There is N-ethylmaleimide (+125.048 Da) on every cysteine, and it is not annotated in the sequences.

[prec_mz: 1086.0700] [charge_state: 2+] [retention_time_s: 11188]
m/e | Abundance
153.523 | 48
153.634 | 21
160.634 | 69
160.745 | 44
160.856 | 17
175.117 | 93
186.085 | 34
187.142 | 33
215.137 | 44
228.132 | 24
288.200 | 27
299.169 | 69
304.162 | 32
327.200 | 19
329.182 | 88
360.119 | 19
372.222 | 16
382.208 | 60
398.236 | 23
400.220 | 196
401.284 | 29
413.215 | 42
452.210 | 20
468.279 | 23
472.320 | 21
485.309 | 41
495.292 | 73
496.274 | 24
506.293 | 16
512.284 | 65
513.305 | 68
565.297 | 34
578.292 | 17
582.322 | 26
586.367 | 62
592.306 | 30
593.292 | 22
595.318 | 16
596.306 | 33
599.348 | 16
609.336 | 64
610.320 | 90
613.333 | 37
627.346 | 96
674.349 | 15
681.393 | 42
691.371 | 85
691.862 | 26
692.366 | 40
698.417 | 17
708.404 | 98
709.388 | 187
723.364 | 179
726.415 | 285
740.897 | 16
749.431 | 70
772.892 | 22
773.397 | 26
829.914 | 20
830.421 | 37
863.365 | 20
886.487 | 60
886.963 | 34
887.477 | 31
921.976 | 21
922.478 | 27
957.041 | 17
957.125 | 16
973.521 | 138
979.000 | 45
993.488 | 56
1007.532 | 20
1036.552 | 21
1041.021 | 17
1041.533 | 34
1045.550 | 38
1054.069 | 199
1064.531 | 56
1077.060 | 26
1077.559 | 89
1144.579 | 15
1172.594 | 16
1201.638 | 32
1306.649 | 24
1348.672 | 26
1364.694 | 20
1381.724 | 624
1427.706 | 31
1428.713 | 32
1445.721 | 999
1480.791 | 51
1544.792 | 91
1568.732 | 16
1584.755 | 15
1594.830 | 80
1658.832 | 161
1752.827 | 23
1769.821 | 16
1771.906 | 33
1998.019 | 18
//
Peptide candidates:
  TLNALNVPM(ox)DISHYNALLR - 99%
Share of listed intensity explained: 79%
Bonds covered: 16 of 18
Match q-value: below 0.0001
Organism: Drosophila melanogaster
Order not shown by the fragments: T1-L2, D10-I11
Ion assignments: 1445.721: y12; 1381.724: y12-CH4SO; 726.415: b7; 1054.069: parent-CH4SO^2; 400.220: b4; 709.388: b7-NH3; 723.364: y12^2; 1658.832: y14; 973.521: y8; 708.404: b7-H2O; 627.346: b6; 175.117: y1; 1544.792: y13; 610.320: b6-NH3; 1077.559: parent-NH3^2; 329.182: b3; 1594.830: y14-CH4SO; 495.292: b5-H2O; 749.431: y6; 513.305: b5; 609.336: b6-H2O; 586.367: y5; 886.487: y7; 382.208: b4-H2O; 1480.791: y13-CH4SO; 979.000: y17^2; 215.137: b2; 413.215: internal NALN; 485.309: a5; 830.421: y14^2 iso1; 186.085: internal NA; 1771.906: y15; 187.142: a2; 1201.638: y10; 1428.713: y12-NH3; 1427.706: y12-H2O; 592.306: y10-H2O^2; 401.284: y3; 288.200: y2; 922.478: y16^2 iso1; 1077.060: parent-H2O^2; 773.397: y13^2 iso1; 1348.672: y11; 496.274: b5-NH3; 1752.827: b16-H2O; 772.892: y13^2; 472.320: y4; 921.976: y16^2; 829.914: y14^2; 327.200: internal LNV; 360.119: internal PM(ox)D; 698.417: a7; 740.897: y13-CH4SO^2; 1568.732: b14-NH3; 599.348: a6; 372.222: a4

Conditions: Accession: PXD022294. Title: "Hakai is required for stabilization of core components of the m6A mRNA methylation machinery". The sample was taken from Drosophila melanogaster. Conditions of this sample: strain: S2R+; material: cells; genotype: control knockdown (lacZ dsRNA). The protease here was trypsin. Acquisition details: instrument Q Exactive Plus, fragmentation HCD.